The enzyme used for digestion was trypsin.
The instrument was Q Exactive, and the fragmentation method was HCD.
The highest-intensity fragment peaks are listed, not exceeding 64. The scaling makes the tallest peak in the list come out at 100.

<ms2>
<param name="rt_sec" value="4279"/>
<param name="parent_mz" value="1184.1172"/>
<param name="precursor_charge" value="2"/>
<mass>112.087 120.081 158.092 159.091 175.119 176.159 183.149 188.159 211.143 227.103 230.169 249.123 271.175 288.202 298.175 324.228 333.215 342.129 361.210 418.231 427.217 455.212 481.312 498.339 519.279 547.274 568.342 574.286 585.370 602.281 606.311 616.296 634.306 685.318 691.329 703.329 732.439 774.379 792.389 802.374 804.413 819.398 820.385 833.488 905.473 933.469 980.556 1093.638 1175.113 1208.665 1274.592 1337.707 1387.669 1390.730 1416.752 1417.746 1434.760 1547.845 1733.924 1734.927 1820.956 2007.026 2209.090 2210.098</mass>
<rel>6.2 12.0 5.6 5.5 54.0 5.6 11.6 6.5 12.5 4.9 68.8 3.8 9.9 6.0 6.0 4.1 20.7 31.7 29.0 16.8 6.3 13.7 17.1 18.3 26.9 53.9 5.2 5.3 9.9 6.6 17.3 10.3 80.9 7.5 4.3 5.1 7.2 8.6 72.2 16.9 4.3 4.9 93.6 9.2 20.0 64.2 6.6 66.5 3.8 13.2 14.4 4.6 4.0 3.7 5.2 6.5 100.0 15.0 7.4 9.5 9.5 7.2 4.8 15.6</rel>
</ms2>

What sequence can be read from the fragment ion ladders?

The 2+ precursor at m/z 1184.1172 corresponds to a neutral mass of 2366.220 Da.

For the y series, read from the C-terminus and start from water plus a proton (19.018):
y1 175.119: +156.101 = R
y2 288.202: +113.083 = L/I
y4 498.339: +210.137 = possibly L/I + P (order not shown)
y5 585.370: +87.031 = S
y6 732.439: +147.069 = F
y7 833.488: +101.049 = T
y8 980.556: +147.068 = F
y9 1093.638: +113.082 = L/I
y10 1208.665: +115.027 = D
y11 1337.707: +129.042 = E
y12 1434.760: +97.053 = P
y13 1547.845: +113.085 = L/I
y14 1733.924: +186.079 = W
y15 1820.956: +87.032 = S
y ion 2007.026: +186.070 = possibly W, or A + D, or E + G (order not shown)
Between the last y ion and the whole peptide (MH+): 360.20 = M with the terminal +229.16

Reading the b ions from the N-terminus, with a proton (1.007) as the start:
b1 361.210: +360.203 = M with the terminal +229.16
b2 418.231: +57.021 = G
b3 547.274: +129.043 = E
b4 634.306: +87.032 = S
b5 820.385: +186.079 = W
b6 933.469: +113.084 = L/I
b ion 1274.592: +341.123 = a stretch of undetermined residues
b ion 1387.669: +113.077 = L/I

Together the steps give [+229.1629]-MGESWLPEDLFTFS<gap 210.137>LR, with each open stretch written as its mass. L stands for leucine or isoleucine, which have the same mass.

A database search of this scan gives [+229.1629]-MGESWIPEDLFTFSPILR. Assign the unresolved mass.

Gap 210.137 -> PI (210.137)
The whole peptide comes to 2366.218 Da, against 2366.220 measured.

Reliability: confident
Identified fragments:
112.087	imm. R-NH3
120.081	imm. F
158.092	y1-NH3
159.091	imm. W
175.119	y1
183.149	IP-CO internal
211.143	IP internal
227.103	PE internal
230.169	intact tag
249.123	FT internal
271.175	y2-NH3
288.202	y2
298.175	SPI internal
324.228	PIL internal
333.215	a1
342.129	PED internal
361.210	b1
418.231	b2
455.212	IPED internal
481.312	y4-NH3
498.339	y4
519.279	a3
547.274	b3
568.342	y5-NH3
585.370	y5
602.281	PEDLF internal
606.311	a4
616.296	b4-H2O
634.306	b4
703.329	PEDLFT internal
732.439	y6
792.389	a5
802.374	b5-H2O
820.385	b5
833.488	y7
905.473	a6
933.469	b6
980.556	y8
1093.638	y9
1175.113	parent-H2O++
1208.665	y10
1274.592	b9
1337.707	y11
1387.669	b10
1416.752	y12-H2O
1417.746	y12-NH3
1434.760	y12
1547.845	y13
1733.924	y14
1734.927	y14 iso1
1820.956	y15
2007.026	y17